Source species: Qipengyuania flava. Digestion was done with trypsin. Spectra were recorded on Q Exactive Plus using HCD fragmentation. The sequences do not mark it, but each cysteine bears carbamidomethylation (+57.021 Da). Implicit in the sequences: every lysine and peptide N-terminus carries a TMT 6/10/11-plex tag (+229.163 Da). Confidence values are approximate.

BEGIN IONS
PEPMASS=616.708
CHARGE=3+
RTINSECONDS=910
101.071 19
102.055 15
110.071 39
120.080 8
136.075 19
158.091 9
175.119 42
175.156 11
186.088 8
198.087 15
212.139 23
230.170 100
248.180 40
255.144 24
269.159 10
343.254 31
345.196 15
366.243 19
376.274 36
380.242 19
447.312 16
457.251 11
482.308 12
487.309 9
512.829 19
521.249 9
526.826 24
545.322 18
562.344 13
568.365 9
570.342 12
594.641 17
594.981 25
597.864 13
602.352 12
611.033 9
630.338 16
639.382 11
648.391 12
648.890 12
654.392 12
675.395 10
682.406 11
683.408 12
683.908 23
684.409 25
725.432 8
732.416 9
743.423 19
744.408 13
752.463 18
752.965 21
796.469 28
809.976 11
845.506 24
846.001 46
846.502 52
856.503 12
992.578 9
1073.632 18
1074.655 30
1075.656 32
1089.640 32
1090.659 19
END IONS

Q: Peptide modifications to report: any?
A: No.

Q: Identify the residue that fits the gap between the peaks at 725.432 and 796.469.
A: Subtraction gives 71.037, which matches the residue mass of alanine (A) (71.037).

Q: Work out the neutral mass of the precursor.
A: 1847.102 Da = 3 × (m/z − 1.00728).

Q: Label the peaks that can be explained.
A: 230.170 (cleaved tag) | 175.119 (y(1)) | 1089.640 (y(11)) | 796.469 (y(8)) | 684.409 (b(10)^2+ M+1) | 526.826 (b(6)^2+) | 255.144 (y(2)-NH3) | 683.908 (b(10)^2+) | 752.965 (y(13)^2+ M+1) | 380.242 (b(3)^2+) | 752.463 (y(13)^2+) | 545.322 (y(11)^2+) | 345.196 (b(1)) | 597.864 (b(8)^2+) | 562.344 (b(7)^2+) | 648.890 (b(9)^2+ M+1) | 654.392 (y(6)) | 648.391 (b(9)^2+) | 482.308 (y(4)) | 639.382 (b(9)-H2O^2+) | 675.395 (b(10)-NH3^2+) | 158.091 (y(1)-NH3) | 992.578 (y(10)) | 611.033 (p-NH3^3+) | 725.432 (y(7))

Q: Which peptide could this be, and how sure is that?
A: DGKPPVAATAPLPR
Probability: 99%
Competing matches: none in contention

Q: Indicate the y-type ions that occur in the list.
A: y1, y4, y6, y7, y8, y10, y11 and y13.